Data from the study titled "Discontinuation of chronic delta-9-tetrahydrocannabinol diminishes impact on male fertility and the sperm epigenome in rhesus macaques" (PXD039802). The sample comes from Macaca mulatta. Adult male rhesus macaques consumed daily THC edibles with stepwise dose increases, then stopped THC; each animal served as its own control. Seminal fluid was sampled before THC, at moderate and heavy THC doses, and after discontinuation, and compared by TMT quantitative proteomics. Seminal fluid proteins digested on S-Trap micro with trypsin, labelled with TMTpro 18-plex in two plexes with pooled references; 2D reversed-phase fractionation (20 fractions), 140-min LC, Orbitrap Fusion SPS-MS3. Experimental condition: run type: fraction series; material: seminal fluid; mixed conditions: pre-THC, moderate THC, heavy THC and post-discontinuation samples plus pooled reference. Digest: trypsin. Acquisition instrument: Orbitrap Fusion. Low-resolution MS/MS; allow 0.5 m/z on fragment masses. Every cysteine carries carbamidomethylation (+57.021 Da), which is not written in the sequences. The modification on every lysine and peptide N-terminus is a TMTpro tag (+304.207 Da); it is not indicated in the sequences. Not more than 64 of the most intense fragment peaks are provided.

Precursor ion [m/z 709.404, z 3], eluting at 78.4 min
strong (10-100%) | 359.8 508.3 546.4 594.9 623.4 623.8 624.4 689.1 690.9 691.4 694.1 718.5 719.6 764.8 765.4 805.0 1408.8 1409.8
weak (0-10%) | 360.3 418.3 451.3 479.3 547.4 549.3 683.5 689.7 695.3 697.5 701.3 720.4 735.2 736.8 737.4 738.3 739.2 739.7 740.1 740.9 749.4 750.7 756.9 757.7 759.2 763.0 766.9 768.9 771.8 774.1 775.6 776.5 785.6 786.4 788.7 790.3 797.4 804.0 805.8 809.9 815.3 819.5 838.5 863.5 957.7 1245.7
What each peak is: 451.3 y1 | 508.3 y2 | 718.5 y4 | 359.8 y4^2+ | 418.3 b1 | 546.4 b2 | 957.7 b6 | 594.9 b8^2+ | 1245.7 b9 | 623.4 b9^2+ | 1408.8 b10 | 809.9 b12^2+ | 838.5 b13^2+ | 863.5 y5-H2O | 719.6 y4 13C | 1409.8 b10 13C
Candidates: {"IQPTNVCAGYPLGK": "99%"}
PTMs: only the fixed ones | Chemical formula: C83[13C]14H158N20[15N]4O26S | Share of listed intensity explained: 47%